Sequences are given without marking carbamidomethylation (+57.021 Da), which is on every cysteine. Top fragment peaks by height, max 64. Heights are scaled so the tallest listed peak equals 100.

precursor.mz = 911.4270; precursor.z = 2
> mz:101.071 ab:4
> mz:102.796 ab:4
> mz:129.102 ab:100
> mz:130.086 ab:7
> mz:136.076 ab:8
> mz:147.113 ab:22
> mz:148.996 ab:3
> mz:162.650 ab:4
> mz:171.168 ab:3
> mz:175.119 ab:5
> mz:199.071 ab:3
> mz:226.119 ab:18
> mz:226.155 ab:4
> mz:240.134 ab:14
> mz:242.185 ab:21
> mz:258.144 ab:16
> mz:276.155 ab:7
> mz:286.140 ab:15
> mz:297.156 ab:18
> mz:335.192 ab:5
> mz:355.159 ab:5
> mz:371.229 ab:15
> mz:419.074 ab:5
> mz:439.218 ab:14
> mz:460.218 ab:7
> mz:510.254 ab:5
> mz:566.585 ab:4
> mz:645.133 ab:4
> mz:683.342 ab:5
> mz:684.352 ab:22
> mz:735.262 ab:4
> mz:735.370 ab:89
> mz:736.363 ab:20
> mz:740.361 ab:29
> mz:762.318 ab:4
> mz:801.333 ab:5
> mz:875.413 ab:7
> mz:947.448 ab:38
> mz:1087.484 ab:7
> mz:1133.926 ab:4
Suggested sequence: LKESSNTDPDPQAYEK
Posterior probability: 0.99
Next best: n/a
Formula: C77H120N20O31 | Monoisotopic mass: 1820.8428 Da | Error: -1.9 ppm | Explained intensity: 70% | Source protein: Uncharacterized protein (NCU01555, Q1K4Y1) | Species: Neurospora crassa
Fragment annotation: {"101.07": "imm Q", "129.10": "y1-H2O", "130.09": "y1-NH3", "136.08": "imm Y", "147.11": "y1", "226.12": "int PQ", "242.19": "b2", "258.14": "y2-H2O", "276.16": "y2", "297.16": "int PQA", "371.23": "b3", "439.22": "y3", "460.22": "int PQAY", "510.25": "y4", "735.37": "y6", "875.41": "b8", "947.45": "y8", "1087.48": "b10"}

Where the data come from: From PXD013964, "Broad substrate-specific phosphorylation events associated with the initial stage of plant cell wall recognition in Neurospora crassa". The sample material stems from Neurospora crassa. Cleaved with trypsin. The instrument used was Q Exactive.